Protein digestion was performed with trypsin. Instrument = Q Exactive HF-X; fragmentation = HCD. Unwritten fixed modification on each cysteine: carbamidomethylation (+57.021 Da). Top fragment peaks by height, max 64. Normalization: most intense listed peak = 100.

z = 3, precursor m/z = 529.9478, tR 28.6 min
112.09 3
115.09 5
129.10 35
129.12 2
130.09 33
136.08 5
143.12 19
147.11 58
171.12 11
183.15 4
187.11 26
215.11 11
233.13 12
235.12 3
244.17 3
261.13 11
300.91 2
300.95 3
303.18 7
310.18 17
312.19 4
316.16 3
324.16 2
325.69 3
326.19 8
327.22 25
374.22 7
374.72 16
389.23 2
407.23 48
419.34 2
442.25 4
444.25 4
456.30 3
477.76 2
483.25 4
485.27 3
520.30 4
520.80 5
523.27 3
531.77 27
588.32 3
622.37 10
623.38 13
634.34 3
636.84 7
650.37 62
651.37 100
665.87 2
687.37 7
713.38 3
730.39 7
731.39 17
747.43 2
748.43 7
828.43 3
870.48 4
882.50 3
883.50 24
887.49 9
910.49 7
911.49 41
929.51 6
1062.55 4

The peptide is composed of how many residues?
It has 14 residues.

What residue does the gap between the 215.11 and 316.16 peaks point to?
The step is 101.05; threonine (T) has residue mass 101.05 and matches it.

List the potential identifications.
DVTPIPHNGCRPPK, high, 99%

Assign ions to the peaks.
immonium R-NH3 (112.09), y1-H2O (129.10), immonium R (129.12), y1-NH3 (130.09), y1 (147.11), y3++ (171.12), a2 (187.11), b2 (215.11), y2 (244.17), b3 (316.16), y8++ (483.25), y9-NH3++ (523.27), y9++ (531.77), y10++ (588.32), y11++ (636.84), y12++ (687.37), y7 (828.43), y9 (1062.55)
Apparently also in the isolation window: AVRPPEPYK [z=2] - y2 (310.18), b3 (327.22), y3 (407.23), b6 (650.37), y6 (730.39), b7 (747.43), b8 (910.49)